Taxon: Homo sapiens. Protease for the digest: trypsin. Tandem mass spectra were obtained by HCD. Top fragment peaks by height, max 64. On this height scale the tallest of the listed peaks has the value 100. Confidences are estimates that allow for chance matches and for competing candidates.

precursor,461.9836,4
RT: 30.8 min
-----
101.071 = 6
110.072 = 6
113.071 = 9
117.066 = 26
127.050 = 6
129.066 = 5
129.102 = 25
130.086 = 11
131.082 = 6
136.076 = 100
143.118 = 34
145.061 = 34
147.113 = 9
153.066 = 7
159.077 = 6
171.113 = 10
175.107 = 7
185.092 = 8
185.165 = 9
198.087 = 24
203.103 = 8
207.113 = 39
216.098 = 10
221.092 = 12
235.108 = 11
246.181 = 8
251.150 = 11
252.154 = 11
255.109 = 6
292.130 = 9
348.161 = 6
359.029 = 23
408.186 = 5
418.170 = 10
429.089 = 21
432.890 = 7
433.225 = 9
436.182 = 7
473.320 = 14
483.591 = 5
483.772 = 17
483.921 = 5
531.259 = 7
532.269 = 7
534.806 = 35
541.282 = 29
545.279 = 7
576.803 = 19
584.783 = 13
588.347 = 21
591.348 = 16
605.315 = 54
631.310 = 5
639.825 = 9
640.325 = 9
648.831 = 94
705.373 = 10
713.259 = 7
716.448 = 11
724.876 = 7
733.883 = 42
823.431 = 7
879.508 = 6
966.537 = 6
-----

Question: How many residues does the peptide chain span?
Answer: Number of residues: 18.

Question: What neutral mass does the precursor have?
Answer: 1843.905 Da, which is the difference m/z − 1.00728 multiplied by 4.

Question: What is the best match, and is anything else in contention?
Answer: GSAYGLSGADSYKDAVRK
ID confidence: confident, 99%

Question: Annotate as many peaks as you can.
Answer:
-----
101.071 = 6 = int. GA-CO
110.072 = 6 = unknown
113.071 = 9 = unknown
117.066 = 26 = a2
127.050 = 6 = b2-H2O
129.066 = 5 = int. GA
129.102 = 25 = y1-H2O
130.086 = 11 = y1-NH3
131.082 = 6 = int. SA-CO
136.076 = 100 = imm. Y
143.118 = 34 = int. GL-CO
145.061 = 34 = b2
147.113 = 9 = y1
153.066 = 7 = unknown
159.077 = 6 = int. SA
171.113 = 10 = int. GL
175.107 = 7 = unknown
185.092 = 8 = unknown
185.165 = 9 = unknown
198.087 = 24 = b3-H2O
203.103 = 8 = unknown
207.113 = 39 = int. AY-CO
216.098 = 10 = b3
221.092 = 12 = int. YG
235.108 = 11 = int. AY
246.181 = 8 = unknown
251.150 = 11 = unknown
252.154 = 11 = unknown
255.109 = 6 = unknown
292.130 = 9 = int. AYG
348.161 = 6 = unknown
359.029 = 23 = unknown
408.186 = 5 = a5
418.170 = 10 = b5-H2O
429.089 = 21 = unknown
432.890 = 7 = y12+++
433.225 = 9 = y12+++ M+1
436.182 = 7 = b5
473.320 = 14 = y4
483.591 = 5 = unknown
483.772 = 17 = y8++
483.921 = 5 = unknown
531.259 = 7 = b6-H2O
532.269 = 7 = unknown
534.806 = 35 = unknown
541.282 = 29 = y9++
545.279 = 7 = unknown
576.803 = 19 = y10++
584.783 = 13 = unknown
588.347 = 21 = y5
591.348 = 16 = unknown
605.315 = 54 = y11++
631.310 = 5 = unknown
639.825 = 9 = y12-H2O++
640.325 = 9 = y12-H2O++ M+1
648.831 = 94 = y12++
705.373 = 10 = y13++
713.259 = 7 = unknown
716.448 = 11 = y6
724.876 = 7 = y14-H2O++
733.883 = 42 = y14++
823.431 = 7 = unknown
879.508 = 6 = y7
966.537 = 6 = y8
-----

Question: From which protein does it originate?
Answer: RNA-binding protein 5 (RBM5, P52756), residues 788 to 805.

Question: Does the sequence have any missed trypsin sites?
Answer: 2 missed: after K13 and R17.

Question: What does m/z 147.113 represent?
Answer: Ion: y1. m/z: 147.113. Corresponds to the last residue (K), charge 1+.